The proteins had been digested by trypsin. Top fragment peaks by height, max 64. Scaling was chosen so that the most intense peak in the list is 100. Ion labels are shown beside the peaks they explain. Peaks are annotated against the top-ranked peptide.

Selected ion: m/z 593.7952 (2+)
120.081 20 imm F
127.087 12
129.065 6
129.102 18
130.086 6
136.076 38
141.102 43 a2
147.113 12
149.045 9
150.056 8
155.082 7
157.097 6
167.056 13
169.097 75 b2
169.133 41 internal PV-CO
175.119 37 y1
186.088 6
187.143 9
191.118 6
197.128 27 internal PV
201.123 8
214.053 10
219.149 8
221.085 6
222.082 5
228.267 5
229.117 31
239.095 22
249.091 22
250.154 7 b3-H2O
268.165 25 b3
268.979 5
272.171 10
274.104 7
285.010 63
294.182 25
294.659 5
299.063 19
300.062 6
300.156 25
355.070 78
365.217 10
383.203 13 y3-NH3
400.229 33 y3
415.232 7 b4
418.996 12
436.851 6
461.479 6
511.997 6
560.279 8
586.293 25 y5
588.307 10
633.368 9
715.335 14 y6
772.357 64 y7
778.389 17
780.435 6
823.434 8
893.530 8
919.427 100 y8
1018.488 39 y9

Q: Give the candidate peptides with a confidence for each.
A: APVFGEGEPQR (99%)

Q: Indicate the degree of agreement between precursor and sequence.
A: The calculated m/z equals 593.7962; accordingly, the error equals -1.7 ppm.

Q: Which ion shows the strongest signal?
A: The ion at m/z 919.427 is y8, corresponding to the last 8 residues (FGEGEPQR), charge 1+.

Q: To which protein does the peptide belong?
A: CYRIA/CYRIB Rac1 binding domain-containing protein (PTSG_00038, F2TVC6, Salpingoeca rosetta), residues 863 to 873.

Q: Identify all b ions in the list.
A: b2, b3 and b4.